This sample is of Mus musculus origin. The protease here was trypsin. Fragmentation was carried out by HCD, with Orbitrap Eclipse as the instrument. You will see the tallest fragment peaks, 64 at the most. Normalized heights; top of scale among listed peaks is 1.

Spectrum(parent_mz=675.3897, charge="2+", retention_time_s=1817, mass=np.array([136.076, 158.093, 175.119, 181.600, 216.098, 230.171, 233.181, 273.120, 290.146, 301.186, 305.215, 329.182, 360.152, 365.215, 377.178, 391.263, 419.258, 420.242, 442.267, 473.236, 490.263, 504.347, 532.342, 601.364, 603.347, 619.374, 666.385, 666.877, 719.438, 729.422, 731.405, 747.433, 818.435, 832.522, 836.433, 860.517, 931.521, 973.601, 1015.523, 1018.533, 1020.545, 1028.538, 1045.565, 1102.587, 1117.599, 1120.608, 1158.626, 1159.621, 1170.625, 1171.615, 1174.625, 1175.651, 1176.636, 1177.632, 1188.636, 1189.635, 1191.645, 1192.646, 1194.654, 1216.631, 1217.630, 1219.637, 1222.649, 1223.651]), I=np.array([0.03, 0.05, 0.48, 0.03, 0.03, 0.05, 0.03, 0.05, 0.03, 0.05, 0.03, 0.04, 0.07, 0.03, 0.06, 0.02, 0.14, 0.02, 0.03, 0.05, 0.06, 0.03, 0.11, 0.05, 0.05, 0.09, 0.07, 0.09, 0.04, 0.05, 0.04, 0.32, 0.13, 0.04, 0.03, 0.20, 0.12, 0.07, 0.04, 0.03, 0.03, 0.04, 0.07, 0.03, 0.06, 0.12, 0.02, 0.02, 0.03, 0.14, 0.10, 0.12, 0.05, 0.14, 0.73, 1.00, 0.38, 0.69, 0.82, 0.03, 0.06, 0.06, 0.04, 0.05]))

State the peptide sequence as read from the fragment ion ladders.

The 2+ precursor ion, m/z 675.3897, has neutral mass 1348.765 Da.

y ladder as read from the C-terminus, with water plus a proton (19.018) as the base:
y1 175.119: +156.101 = R
y2 290.146: +115.027 = D
y3 377.178: +87.032 = S
y4 490.263: +113.085 = L/I
y5 603.347: +113.084 = L/I
y6 731.405: +128.058 = Q
y7 818.435: +87.030 = S
y8 931.521: +113.086 = L/I
From the final y ion to the whole peptide (MH+): 418.25 = N with the terminal +304.21

Series: b; read from: N-terminus; start: a proton (1.007):
b1 419.258: +418.251 = N with the terminal +304.21
b2 532.342: +113.084 = L/I
b3 619.374: +87.032 = S
b4 747.433: +128.059 = Q
b5 860.517: +113.084 = L/I
b6 973.601: +113.084 = L/I
b8 1175.651: +202.050 = a gap that could be D + S
Gap between the last b ion and the whole peptide (MH+, less water): 156.11 = R

The matched peptide is (tmtpro)-NLSQILSDR, calculated mass 1348.764 Da. These steps cannot tell L from I.

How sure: confident, 99%
Annotated peaks: 175.119 y1, 290.146 y2, 377.178 y3, 490.263 y4, 603.347 y5, 731.405 y6, 818.435 y7, 931.521 y8, 419.258 b1, 532.342 b2, 619.374 b3, 747.433 b4, 860.517 b5, 973.601 b6, 1175.651 b8, 158.093 y1-NH3, 273.120 y2-NH3, 360.152 y3-NH3, 473.236 y4-NH3, 601.364 b3-H2O, 729.422 b4-H2O, 1158.626 b8-NH3, 391.263 a1, 504.347 a2, 719.438 a4, 832.522 a5, 666.385 p-H2O++, 666.877 p-NH3++, 329.182 LSQ internal, 442.267 LSQI internal, 305.215 whole tag, 1159.621 b8-NH3 13C